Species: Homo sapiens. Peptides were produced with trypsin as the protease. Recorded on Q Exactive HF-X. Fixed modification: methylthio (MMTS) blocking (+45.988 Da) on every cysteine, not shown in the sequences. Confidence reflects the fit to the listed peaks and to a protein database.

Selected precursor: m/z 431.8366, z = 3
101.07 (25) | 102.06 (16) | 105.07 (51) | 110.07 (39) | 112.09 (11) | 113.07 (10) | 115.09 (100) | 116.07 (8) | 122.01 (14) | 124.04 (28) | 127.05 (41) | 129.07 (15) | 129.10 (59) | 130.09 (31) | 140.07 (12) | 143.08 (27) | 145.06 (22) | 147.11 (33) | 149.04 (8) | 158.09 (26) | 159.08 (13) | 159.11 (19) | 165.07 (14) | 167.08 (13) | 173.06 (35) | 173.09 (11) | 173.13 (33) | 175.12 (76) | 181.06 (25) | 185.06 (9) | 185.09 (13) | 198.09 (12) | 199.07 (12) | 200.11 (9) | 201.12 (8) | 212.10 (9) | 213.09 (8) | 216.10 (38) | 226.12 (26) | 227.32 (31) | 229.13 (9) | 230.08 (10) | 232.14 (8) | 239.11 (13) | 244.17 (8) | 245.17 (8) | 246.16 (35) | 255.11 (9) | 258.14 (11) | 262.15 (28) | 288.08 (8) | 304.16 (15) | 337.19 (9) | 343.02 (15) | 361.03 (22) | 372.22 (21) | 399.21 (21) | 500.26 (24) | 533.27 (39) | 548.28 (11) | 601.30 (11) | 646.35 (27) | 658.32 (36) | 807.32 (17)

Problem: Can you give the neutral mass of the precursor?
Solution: First m/z − 1.00728, then × 3: 1292.488 Da.

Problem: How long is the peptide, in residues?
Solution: Peptide length = 13 residues.

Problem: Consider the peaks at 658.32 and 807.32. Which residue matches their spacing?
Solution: The peaks are 149.00 apart, matching cysteine (C) with methylthio (MMTS) blocking with residue mass 149.00.

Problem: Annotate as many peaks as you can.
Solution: 175.12 = y1 +R | 262.15 = y2 +S | 399.21 = y3 +H | 200.11 = y3++ | 500.26 = y4 +T | 601.30 = y5 +T | 658.32 = y6 +G | 807.32 = y7 +C | 143.08 = b2 +AA | 158.09 = y1-NH3 | 115.09 = a2 | 230.08 = GDG internal | 288.08 = DGD internal | 110.07 = imm. H | 112.09 = imm. R-NH3

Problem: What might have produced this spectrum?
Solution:
- AAGDGDCGTTHSR 0.99

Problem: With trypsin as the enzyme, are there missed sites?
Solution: No missed sites.

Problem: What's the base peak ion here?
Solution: Ion: a2. m/z: 115.09. Corresponds to the first 2 residues (AA), charge 1+, minus CO.

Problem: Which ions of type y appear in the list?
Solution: y1, y2, y3, y4, y5, y6 and y7.